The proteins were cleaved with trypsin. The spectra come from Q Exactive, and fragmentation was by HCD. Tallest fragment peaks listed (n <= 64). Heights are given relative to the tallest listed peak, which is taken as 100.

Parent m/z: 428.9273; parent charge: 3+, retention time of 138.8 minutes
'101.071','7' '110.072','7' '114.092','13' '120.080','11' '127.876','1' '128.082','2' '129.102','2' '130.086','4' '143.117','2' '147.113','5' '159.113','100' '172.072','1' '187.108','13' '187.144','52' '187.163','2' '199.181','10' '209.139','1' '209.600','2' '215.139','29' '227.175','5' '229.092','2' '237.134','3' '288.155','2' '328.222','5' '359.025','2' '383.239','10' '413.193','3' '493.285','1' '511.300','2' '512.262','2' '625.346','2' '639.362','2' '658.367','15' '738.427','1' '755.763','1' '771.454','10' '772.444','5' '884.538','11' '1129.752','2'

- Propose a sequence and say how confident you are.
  {"SVTLLLFQHVK": "99%"}

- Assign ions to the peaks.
  immonium Q	101.071
immonium H	110.072
immonium F	120.080
y1-H2O	129.102
y1-NH3	130.086
y1	147.113
a2	159.113
b2	187.108
int TL-CO	187.144
int LL-CO	199.181
int HV-CO	209.139
int TL	215.139
int LL	227.175
int HV	237.134
b3	288.155
int TLL	328.222
y3	383.239
int FQH	413.193
y4-H2O	493.285
y4	511.300
int FQHV	512.262
y5	658.367
y6	771.454
y7	884.538